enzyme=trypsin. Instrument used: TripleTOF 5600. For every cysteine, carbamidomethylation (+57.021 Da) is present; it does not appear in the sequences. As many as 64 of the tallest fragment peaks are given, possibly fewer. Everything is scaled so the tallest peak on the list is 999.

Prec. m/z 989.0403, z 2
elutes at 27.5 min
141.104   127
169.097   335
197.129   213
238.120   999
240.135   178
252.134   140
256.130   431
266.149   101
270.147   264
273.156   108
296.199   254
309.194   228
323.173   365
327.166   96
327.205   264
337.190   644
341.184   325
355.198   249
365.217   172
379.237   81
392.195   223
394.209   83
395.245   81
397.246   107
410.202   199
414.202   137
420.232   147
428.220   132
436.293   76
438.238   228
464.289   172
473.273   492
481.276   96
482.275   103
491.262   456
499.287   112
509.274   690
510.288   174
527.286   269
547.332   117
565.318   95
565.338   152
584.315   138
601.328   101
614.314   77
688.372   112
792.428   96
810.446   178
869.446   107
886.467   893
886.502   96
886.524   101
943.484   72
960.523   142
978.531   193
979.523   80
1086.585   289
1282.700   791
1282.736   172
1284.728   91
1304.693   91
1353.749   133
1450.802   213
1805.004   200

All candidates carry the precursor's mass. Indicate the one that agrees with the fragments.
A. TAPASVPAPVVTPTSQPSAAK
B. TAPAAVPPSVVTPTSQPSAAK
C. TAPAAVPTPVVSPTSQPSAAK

A
The number of matched b and y ions is 14 for A, 9 for B and 7 for C.

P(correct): 0.99
Explained peaks: PAS-H2O internal (238.120), y9 (886.467), y13 (1282.700), b6-H2O (509.274), y5 (473.273), PAS internal (256.130), b4-H2O (323.173), AP internal (169.097), b4 (341.184), y11 (1086.585), b6 (527.286), b3 (270.147), PVV internal (296.199), PASV internal (355.198), VP internal (197.129), y15 (1450.802), y19 (1805.004), b5-H2O (410.202), y17-NH3²⁺ (810.446), APA internal (240.135), PAPVV internal (464.289), PAPVVT internal (565.338), b3-H2O (252.134), y6-NH3 (584.315), PTSQ internal (414.202), y14 (1353.749), b5 (428.220), AP-CO internal (141.104), y7 (688.372), a6 (499.287), y9-NH3 (869.446), PVVT internal (397.246), PAP internal (266.149), y6 (601.328), APAS internal (327.166), b9 (792.428)